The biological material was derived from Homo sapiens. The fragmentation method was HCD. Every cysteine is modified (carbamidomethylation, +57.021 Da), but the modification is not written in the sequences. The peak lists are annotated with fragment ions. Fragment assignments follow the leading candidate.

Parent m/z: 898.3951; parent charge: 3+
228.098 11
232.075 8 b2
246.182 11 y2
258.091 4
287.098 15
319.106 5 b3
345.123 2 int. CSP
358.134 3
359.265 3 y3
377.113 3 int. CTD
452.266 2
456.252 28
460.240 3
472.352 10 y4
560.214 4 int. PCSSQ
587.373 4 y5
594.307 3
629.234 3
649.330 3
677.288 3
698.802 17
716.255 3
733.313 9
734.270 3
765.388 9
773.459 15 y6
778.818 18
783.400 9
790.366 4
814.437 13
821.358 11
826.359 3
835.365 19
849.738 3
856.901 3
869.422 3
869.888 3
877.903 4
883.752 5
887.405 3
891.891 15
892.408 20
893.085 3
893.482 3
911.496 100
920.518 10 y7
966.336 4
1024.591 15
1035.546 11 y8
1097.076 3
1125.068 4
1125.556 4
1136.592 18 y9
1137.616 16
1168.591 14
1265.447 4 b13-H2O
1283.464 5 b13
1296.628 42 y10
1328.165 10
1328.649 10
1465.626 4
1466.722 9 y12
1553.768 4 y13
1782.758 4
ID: ACSPCSSQSSSSGICTDFWDLLVK isolated at M+1
Confidence: high
Alternatives: none
Elemental formula: C112H174N30O41S3 | Monoisotopic mass: 2691.1615 Da | Intensity explained: 27% | Bonds covered: 14 of 23 | From protein: E3 ubiquitin-protein ligase HUWE1 (HUWE1, Q7Z6Z7) | Protein positions: 3371-3394 | Organism: Homo sapiens